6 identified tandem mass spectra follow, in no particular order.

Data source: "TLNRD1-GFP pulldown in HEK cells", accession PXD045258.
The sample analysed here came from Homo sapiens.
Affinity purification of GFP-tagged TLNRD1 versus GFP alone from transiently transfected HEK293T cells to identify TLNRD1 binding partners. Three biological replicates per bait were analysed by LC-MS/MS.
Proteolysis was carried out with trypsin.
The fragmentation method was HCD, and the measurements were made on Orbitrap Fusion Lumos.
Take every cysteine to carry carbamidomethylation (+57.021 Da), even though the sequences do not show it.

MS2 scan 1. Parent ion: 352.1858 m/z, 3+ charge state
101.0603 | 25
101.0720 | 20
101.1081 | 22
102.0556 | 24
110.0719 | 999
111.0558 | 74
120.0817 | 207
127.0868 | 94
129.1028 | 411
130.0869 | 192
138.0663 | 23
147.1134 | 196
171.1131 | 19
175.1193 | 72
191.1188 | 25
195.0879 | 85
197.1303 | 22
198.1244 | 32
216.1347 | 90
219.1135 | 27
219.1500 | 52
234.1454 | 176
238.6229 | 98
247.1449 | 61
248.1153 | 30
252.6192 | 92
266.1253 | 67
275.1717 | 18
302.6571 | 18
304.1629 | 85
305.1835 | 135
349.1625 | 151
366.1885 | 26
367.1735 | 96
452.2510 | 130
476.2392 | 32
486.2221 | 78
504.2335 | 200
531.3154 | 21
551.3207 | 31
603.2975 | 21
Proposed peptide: HGATHVFASK
Reliability: 0.99
Lower-ranked matches: -
Explained intensity: 84% | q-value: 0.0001 | Order not shown by the fragments: H1-G2
Annotation: {"y1": 147.1134, "y2": 234.1454, "y3": 305.1835, "y4": 452.2510, "y5": 551.3207, "b2": 195.0879, "b3": 266.1253, "b4": 367.1735, "b5": 504.2335, "b5^2": 252.6192, "b6": 603.2975, "y1-H2O": 129.1028, "y1-NH3": 130.0869, "y2-H2O": 216.1347, "b3-H2O": 248.1153, "b4-H2O": 349.1625, "b5-H2O": 486.2221, "a5": 476.2392, "internal FA-CO": 191.1188, "internal FA": 219.1135, "internal VF-CO": 219.1500, "internal VF": 247.1449, "K immonium": 101.1081, "H immonium": 110.0719, "F immonium": 120.0817}

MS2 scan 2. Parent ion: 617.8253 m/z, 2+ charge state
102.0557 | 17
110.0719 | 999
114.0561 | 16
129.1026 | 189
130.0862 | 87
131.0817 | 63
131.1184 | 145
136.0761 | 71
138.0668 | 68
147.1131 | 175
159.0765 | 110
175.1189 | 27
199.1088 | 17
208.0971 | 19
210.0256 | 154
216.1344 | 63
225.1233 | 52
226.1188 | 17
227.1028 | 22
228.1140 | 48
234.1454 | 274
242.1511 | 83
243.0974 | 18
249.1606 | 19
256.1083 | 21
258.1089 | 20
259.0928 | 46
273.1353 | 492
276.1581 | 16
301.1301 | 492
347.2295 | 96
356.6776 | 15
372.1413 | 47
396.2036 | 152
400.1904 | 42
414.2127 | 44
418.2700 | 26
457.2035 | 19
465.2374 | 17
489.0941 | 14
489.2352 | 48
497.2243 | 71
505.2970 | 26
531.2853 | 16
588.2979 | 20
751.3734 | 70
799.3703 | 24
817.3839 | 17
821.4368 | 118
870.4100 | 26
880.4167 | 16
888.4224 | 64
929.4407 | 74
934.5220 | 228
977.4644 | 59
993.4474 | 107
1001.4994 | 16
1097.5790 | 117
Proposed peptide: TPIRDSM[Oxidation]ALSK
Reliability: 0.98
Lower-ranked matches: -
Explained intensity: 21% | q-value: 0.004 | Order not shown by the fragments: T1-P2, I3-M7
Annotation: {"y1": 147.1131, "y2": 234.1454, "y3": 347.2295, "y4": 418.2700, "b2": 199.1088, "b7": 817.3839, "b8": 888.4224, "b9": 1001.4994, "y1-H2O": 129.1026, "y1-NH3": 130.0862, "y2-H2O": 216.1344, "b7-H2O": 799.3703, "b7-H2O^2": 400.1904, "b8-H2O": 870.4100}

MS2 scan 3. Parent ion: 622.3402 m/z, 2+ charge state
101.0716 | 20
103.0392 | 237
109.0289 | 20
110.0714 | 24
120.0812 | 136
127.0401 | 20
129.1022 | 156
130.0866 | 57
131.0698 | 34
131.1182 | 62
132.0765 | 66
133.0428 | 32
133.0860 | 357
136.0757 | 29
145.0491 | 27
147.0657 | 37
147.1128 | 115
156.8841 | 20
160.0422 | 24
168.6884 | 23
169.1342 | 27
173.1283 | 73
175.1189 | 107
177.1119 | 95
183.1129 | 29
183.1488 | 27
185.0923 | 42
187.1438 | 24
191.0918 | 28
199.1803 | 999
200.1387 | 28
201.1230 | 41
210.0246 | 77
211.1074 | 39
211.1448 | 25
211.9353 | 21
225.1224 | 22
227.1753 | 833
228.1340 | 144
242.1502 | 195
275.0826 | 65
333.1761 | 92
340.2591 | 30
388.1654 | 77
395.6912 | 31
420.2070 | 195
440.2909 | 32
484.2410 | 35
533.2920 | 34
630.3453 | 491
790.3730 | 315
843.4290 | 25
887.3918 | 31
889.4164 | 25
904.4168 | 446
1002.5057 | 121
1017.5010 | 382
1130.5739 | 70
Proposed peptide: LLLNCPLSGEK
Reliability: 0.99
Lower-ranked matches: -
Explained intensity: 70% | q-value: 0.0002 | Order not shown by the fragments: G9-E10
Annotation: {"y1": 147.1128, "y3": 333.1761, "y4": 420.2070, "y5": 533.2920, "y6": 630.3453, "y7": 790.3730, "y7^2": 395.6912, "y8": 904.4168, "y9": 1017.5010, "b2": 227.1753, "b3": 340.2591, "y1-H2O": 129.1022, "y1-NH3": 130.0866, "y8-NH3": 887.3918, "a2": 199.1803, "internal LS-CO": 173.1283, "internal LS-H2O": 183.1129, "internal PL-CO": 183.1488, "internal LN-CO": 200.1387, "internal LS": 201.1230, "internal PL": 211.1448, "internal LN": 228.1340, "internal NC": 275.0826, "internal LNC": 388.1654, "internal PLSGE": 484.2410, "C(cam) immonium": 133.0428}

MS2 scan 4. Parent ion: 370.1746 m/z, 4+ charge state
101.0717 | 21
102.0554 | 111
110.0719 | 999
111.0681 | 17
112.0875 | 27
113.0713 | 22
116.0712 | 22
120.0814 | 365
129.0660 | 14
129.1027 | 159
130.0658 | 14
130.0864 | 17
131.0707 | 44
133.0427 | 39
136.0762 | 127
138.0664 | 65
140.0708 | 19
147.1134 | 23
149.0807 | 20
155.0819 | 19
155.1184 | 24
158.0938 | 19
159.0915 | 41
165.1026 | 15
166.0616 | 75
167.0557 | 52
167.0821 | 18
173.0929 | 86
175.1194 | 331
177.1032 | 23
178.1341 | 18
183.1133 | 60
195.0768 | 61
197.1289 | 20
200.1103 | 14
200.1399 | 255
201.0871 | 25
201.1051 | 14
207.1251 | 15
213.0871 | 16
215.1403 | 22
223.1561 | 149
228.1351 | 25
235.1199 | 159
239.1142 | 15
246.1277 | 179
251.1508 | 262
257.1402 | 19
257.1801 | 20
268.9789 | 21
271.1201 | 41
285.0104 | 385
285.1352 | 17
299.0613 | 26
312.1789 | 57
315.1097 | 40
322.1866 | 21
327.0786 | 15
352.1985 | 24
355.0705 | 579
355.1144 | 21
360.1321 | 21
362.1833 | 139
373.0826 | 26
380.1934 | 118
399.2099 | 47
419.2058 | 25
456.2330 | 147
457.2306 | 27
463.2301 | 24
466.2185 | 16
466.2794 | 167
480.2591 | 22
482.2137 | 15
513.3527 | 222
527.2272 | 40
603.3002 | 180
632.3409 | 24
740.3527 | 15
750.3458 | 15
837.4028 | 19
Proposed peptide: HLEM[Oxidation]NPHFGSHR
Reliability: 0.99
Lower-ranked matches: -
Explained intensity: 49% | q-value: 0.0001 | Order not shown by the fragments: H1-L2
Annotation: {"y1": 175.1194, "y2": 312.1789, "y3": 399.2099, "y3^2": 200.1103, "y4": 456.2330, "y5": 603.3002, "y6": 740.3527, "y7": 837.4028, "y7^2": 419.2058, "b2": 251.1508, "b3": 380.1934, "b4": 527.2272, "y1-NH3": 158.0938, "b3-H2O": 362.1833, "b4-CH4SO": 463.2301, "a2": 223.1561, "a3": 352.1985, "internal PH-CO": 207.1251, "internal PH": 235.1199, "internal HF-CO": 257.1402, "internal HF": 285.1352, "E immonium": 102.0554, "H immonium": 110.0719, "R-NH3 immonium": 112.0875, "F immonium": 120.0814}

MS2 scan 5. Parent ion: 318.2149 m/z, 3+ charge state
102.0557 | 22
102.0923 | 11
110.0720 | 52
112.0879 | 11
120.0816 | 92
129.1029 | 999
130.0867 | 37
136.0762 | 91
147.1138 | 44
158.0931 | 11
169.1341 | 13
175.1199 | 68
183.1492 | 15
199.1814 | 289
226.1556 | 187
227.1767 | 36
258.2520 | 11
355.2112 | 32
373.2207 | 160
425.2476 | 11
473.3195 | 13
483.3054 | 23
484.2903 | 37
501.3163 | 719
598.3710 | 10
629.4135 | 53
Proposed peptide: ILPKPTRK
Reliability: 0.85
Lower-ranked matches: -
Explained intensity: 81% | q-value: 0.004 | Order not shown by the fragments: P5-R7
Annotation: {"y1": 147.1138, "y4": 501.3163, "y5": 629.4135, "b2": 227.1767, "y1-H2O": 129.1029, "y1-NH3": 130.0867, "y4-H2O": 483.3054, "y4-NH3": 484.2903, "a2": 199.1814, "internal PK": 226.1556, "internal PTR": 355.2112, "R-NH3 immonium": 112.0879}

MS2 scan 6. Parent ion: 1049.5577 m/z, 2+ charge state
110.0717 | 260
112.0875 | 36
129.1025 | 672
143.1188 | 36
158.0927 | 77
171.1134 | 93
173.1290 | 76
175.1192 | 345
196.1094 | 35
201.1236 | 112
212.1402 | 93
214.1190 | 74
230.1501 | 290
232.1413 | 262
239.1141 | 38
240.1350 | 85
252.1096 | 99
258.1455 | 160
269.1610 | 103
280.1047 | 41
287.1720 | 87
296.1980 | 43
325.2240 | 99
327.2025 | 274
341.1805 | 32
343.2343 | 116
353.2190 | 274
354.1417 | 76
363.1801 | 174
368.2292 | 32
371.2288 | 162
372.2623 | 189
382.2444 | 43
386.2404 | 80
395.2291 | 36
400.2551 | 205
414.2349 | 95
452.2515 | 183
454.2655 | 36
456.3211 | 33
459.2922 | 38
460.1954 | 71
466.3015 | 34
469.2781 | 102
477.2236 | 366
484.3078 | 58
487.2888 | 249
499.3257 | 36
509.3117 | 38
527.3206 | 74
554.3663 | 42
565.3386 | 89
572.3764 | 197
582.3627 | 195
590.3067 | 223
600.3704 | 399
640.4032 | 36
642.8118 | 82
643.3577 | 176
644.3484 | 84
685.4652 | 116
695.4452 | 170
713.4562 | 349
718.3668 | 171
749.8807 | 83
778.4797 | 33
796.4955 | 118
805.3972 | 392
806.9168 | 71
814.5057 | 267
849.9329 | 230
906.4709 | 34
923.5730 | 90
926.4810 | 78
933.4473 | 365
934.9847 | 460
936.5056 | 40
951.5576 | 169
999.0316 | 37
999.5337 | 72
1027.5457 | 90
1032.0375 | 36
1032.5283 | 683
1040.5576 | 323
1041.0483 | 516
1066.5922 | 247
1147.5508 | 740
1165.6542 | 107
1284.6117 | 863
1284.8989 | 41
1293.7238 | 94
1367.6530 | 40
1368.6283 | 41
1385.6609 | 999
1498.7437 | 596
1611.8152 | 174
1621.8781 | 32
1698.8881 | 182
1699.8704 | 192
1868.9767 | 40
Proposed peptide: TKGLSILTHDVQSQLNMGR
Reliability: 0.99
Lower-ranked matches: -
Explained intensity: 80% | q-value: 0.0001 | Order not shown by the fragments: none
Annotation: {"y1": 175.1192, "y2": 232.1413, "y3": 363.1801, "y4": 477.2236, "y5": 590.3067, "y6": 718.3668, "y7": 805.3972, "y8": 933.4473, "y9": 1032.5283, "y10": 1147.5508, "y11": 1284.6117, "y11^2": 642.8118, "y12": 1385.6609, "y13": 1498.7437, "y13^2": 749.8807, "y14": 1611.8152, "y15^2": 849.9329, "y16^2": 906.4709, "y17": 1868.9767, "y17^2": 934.9847, "y18^2": 999.0316, "b2": 230.1501, "b3": 287.1720, "b4": 400.2551, "b5": 487.2888, "b6": 600.3704, "b7": 713.4562, "b8": 814.5057, "b9": 951.5576, "b10": 1066.5922, "b11": 1165.6542, "b12": 1293.7238, "b15": 1621.8781, "y1-NH3": 158.0927, "y4-NH3": 460.1954, "y12-H2O": 1367.6530, "y12-NH3": 1368.6283, "y17-NH3^2": 926.4810, "b2-H2O": 212.1402, "b3-H2O": 269.1610, "b4-H2O": 382.2444, "b5-H2O": 469.2781, "b6-H2O": 582.3627, "b7-H2O": 695.4452, "b8-H2O": 796.4955, "a4": 372.2623, "a5": 459.2922, "a6": 572.3764, "a7": 685.4652, "a9": 923.5730, "precursor-H2O^2": 1040.5576, "precursor-NH3^2": 1041.0483, "internal GL-CO": 143.1188, "internal GL": 171.1134, "internal LS-CO": 173.1290, "internal LS": 201.1236, "internal TH": 239.1141, "internal GLS-H2O": 240.1350, "internal GLS": 258.1455, "internal THD": 354.1417, "internal GLSI": 371.2288, "internal KGLS": 386.2404, "H immonium": 110.0717, "R-NH3 immonium": 112.0875, "y18^2 13C": 999.5337}